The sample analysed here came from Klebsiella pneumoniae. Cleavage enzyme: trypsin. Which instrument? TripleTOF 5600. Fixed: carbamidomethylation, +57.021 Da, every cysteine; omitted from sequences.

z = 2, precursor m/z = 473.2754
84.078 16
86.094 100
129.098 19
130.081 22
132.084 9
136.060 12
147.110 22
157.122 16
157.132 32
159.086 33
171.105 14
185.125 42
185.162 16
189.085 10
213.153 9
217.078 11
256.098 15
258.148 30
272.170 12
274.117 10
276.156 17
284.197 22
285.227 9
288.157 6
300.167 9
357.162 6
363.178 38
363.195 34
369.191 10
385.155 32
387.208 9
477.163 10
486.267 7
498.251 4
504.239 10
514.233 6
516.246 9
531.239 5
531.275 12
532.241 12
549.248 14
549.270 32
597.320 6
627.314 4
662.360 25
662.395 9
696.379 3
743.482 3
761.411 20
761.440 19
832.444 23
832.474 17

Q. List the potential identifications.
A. IAVIWSEK (high)

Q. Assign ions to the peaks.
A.
- 86.094: immonium L/I
- 147.110: y1
- 157.132: a2
- 258.148: y2-18
- 276.156: y2
- 284.197: b3
- 486.267: int. VIWS
- 516.246: int. IWSE
- 532.241: y4-17
- 549.270: y4
- 662.360: y5
- 761.411: y6
- 832.444: y7

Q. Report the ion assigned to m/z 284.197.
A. The peak at m/z 284.197 comes from b3, that is, the first 3 residues (IAV), charge 1+.